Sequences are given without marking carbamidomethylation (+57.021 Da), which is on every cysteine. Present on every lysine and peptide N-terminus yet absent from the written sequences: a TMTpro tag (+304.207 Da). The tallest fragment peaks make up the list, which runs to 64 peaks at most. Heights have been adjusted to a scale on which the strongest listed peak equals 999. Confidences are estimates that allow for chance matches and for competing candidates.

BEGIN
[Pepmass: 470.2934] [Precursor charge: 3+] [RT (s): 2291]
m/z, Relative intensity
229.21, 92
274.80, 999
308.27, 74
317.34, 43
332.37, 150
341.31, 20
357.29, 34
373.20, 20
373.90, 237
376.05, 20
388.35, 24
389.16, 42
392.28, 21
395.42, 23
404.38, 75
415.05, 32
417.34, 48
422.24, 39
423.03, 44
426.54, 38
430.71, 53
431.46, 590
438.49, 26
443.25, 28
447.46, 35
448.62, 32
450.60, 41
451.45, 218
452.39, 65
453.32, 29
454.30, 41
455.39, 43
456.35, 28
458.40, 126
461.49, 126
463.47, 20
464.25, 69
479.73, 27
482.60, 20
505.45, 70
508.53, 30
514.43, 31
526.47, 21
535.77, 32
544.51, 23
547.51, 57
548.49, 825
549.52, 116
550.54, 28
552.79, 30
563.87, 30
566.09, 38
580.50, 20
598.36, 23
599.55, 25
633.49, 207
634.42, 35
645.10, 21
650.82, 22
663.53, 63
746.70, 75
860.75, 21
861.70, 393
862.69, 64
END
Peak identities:
274.80: y2^2+
332.37: y3^2+
373.90: b4^2+
404.38: b1
431.46: b5^2+
451.45: y1
452.39: y1 iso1
505.45: b2
548.49: y2
549.52: y2 iso1
633.49: b3
634.42: b3 iso1
663.53: y3
861.70: b5
862.69: b5 iso1
Candidate: VTQLDPK, probability 0.99
Modified residues: only the fixed ones
Precursor mass error: +0.1 ppm
Matched intensity: 69%
Backbone bonds with an ion: 6 of 6
Neutral mass: 1407.858 Da
Residues whose order the peaks leave open: none

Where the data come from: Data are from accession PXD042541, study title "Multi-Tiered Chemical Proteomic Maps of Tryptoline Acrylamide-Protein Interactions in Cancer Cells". Sample organism: Homo sapiens. The study maps protein targets of stereochemically defined, alkyne-tagged tryptoline acrylamide electrophiles (stereoprobes) in human cancer cells. It combines protein-directed and cysteine-directed activity-based protein profiling of compound-treated cells. Each run appears to combine several compound treatments in one multiplexed sample. Proteins were proteolysed with trypsin. Fragmentation type: CID. Fragment m/z values are accurate only to about 0.5.